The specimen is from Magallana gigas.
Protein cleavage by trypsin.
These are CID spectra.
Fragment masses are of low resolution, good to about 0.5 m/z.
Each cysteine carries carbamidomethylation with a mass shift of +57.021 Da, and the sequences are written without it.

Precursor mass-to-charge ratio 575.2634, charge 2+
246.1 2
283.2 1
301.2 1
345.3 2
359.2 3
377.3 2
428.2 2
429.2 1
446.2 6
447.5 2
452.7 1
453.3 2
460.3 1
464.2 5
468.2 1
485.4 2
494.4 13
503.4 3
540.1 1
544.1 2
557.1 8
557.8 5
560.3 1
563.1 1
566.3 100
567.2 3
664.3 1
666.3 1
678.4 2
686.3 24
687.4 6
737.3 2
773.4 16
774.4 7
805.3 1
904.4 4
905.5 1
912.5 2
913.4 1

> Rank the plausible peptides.
SGTMSPEDGLR
Estimated confidence: 99%
Next best: nothing close

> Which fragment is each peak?
y3+ 345.3, y6+ 686.3, y7+ 773.4, y8+ 904.4, y9++ 503.4, b3+ 246.1, b5+ 464.2, b8+ 805.3, y9-H2O++ 494.4, b4-H2O+ 359.2, b5-H2O+ 446.2, prec-H2O++ 566.3, y6+ M+1 687.4, y7+ M+1 774.4, y8+ M+1 905.5